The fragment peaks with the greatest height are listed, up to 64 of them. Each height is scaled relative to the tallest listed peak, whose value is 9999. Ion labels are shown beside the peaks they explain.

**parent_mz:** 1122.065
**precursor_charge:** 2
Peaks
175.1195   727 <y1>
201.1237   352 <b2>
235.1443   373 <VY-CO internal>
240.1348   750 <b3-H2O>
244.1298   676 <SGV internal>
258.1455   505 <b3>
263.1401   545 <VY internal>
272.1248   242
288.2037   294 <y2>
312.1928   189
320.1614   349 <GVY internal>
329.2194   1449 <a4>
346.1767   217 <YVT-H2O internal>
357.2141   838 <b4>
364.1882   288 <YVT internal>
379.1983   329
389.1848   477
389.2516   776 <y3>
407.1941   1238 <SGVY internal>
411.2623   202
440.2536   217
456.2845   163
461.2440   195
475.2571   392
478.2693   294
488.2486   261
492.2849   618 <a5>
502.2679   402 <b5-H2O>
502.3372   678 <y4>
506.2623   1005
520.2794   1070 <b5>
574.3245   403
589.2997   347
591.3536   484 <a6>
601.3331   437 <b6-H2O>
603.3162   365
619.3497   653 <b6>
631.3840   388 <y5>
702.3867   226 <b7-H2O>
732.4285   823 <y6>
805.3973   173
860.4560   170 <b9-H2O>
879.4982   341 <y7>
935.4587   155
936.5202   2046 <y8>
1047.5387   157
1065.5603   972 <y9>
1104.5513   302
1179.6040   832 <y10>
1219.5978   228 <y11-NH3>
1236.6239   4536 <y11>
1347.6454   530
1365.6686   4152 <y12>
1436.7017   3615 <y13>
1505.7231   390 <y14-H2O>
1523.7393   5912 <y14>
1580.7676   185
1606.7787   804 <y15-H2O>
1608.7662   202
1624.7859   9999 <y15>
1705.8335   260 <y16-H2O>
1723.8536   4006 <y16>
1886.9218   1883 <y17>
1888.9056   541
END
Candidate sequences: {"LSGVYVTSAEGNEGFTELTLR": "confident, 99%"}
Modifications: none; Elemental formula: C98H155N25O35; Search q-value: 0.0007; Observed mass: 2242.115 Da; Order not shown by the fragments: L1-S2

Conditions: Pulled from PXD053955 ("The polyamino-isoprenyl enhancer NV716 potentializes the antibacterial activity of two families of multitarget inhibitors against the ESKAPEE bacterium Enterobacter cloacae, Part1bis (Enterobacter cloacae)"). The sample comes from Enterobacter cloacae. The study tests whether the membrane-permeabilizing enhancer NV716 lets oxadiazolone (OX) and cyclipostin/cyclophostin (CyC) inhibitors act on Enterobacter cloacae. It identifies their protein targets by click-chemistry activity-based protein profiling. Cultures were treated with alkyne probes iBPyneOX or CyC32yne plus NV716, or DMSO plus NV716 as the control. Biotin-clicked proteins were enriched on streptavidin and compared by label-free quantification. Conditions of this sample: strain: ATCC 23355; material: cell lysate; extract: streptavidin enrichment of click-labelled proteins. Enzymatic digestion was performed using trypsin. For these measurements the instrument was Q Exactive Plus. Charge deconvolution was applied to those fragments whose charge was readable.